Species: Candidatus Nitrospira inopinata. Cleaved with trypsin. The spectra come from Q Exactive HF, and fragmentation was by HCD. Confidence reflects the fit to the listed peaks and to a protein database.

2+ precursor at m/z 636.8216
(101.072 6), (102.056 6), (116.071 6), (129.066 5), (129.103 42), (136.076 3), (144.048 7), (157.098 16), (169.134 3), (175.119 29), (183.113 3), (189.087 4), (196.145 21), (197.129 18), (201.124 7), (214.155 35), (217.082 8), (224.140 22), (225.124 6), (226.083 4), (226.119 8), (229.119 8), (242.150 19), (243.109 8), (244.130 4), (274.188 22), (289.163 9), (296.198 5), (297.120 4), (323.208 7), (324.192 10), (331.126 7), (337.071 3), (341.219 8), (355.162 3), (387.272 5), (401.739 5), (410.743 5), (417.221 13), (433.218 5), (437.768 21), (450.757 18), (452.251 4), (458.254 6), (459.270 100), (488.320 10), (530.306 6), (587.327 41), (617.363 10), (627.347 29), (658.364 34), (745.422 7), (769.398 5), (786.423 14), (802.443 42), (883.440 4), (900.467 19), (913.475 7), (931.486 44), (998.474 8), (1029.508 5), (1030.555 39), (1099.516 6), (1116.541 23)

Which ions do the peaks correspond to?
m/z 175.119: y1 +R
m/z 289.163: y2 +N
m/z 417.221: y3 +Q
m/z 530.306: y4 +L
m/z 587.327: y5 +G
m/z 658.364: y6 +A
m/z 786.423: y7 +Q
m/z 900.467: y8 +N
m/z 1029.508: y9 +E
m/z 1116.541: y10 +S
m/z 157.098: b1 +(+43.01)-I
m/z 244.130: b2 +S
m/z 769.398: y7-NH3
m/z 883.440: y8-NH3
m/z 1099.516: y10-NH3
m/z 226.119: b2-H2O
m/z 355.162: b3-H2O
m/z 129.103: a1
m/z 242.150: int. AGL
m/z 331.126: int. SEN
m/z 101.072: Q immonium
m/z 102.056: E immonium

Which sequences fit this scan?
(+43.01)-ISENQAGLQNR (confidence 90%)

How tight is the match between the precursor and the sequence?
Taking 636.8182 as the calculated m/z, the error equals +5.4 ppm.